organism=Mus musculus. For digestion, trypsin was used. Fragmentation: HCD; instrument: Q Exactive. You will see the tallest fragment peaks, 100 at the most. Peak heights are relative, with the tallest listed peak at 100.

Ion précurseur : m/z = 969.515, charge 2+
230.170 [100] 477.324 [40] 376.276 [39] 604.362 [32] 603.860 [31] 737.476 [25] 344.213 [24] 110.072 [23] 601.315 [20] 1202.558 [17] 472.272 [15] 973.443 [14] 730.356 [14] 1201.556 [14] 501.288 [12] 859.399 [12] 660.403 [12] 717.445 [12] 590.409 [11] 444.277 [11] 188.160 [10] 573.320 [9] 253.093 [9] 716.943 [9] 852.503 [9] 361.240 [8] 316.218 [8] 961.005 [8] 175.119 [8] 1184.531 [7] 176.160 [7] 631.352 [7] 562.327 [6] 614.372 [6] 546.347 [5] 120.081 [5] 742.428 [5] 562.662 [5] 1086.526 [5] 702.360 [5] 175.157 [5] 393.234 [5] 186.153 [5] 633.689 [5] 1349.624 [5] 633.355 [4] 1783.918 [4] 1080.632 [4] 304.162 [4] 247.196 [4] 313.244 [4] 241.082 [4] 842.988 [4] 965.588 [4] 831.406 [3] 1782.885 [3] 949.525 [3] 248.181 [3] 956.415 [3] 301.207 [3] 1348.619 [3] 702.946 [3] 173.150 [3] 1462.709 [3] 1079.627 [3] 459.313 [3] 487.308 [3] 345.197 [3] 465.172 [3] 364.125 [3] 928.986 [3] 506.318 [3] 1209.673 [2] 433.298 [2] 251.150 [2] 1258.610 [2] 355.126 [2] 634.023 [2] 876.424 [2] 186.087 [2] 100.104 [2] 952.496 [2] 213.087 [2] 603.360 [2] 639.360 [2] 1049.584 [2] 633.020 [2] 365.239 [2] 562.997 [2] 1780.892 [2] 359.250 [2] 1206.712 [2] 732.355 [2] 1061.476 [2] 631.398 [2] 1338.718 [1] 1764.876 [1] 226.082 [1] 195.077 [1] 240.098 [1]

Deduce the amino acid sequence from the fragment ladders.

A neutral mass of 1937.015 Da follows from the precursor at m/z 969.515 with charge 2+.

y-ion ladder, read starting at the C-terminus, from H2O plus a proton (19.018):
y1 376.276: +357.258 = K(+229.16)
y2 477.324: +101.048 = T
y3 590.409: +113.085 = L/I
y4 737.476: +147.067 = F
y5 852.503: +115.027 = D
y6 965.588: +113.085 = L/I
y7 1079.627: +114.039 = N
Difference between MH+ and the last y ion: 858.40 = a gap, not read here

We read the b series from the N-terminus, starting from a proton (1.007):
b1 344.213: +343.206 = N with the terminal +229.16
b2 472.272: +128.059 = Q
b3 601.315: +129.043 = E
b4 730.356: +129.041 = E
b5 859.399: +129.043 = E
b6 973.443: +114.044 = N
b7 1086.526: +113.083 = L/I
b8 1201.556: +115.030 = D
b9 1348.619: +147.063 = F
Last b -> MH+ - H2O (whole peptide): 571.39 = a gap, not read here

The peptide assignment is (+229.16)-NQEEENLDFITK(+229.16), for which the calculated mass is 1937.015 Da. Note that the steps do not separate L from I.

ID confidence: 0.99
Assigned peaks:
F immonium 120.081
intact tag 230.170
a(1) 316.218
b(1) 344.213
y(1)-NH3 359.250
y(1) 376.276
a(2) 444.277
y(2)-H2O 459.313
b(2) 472.272
y(2) 477.324
a(3) 573.320
y(3) 590.409
b(3) 601.315
a(4) 702.360
b(4) 730.356
y(4) 737.476
a(5) 831.406
y(5) 852.503
b(5) 859.399
b(6)-NH3 956.415
precursor-NH3²⁺ 961.005
y(6) 965.588
b(6) 973.443
y(7) 1079.627
b(7) 1086.526
b(8)-NH3 1184.531
b(8) 1201.556
b(8) iso1 1202.558
b(9) 1348.619
b(9) iso1 1349.624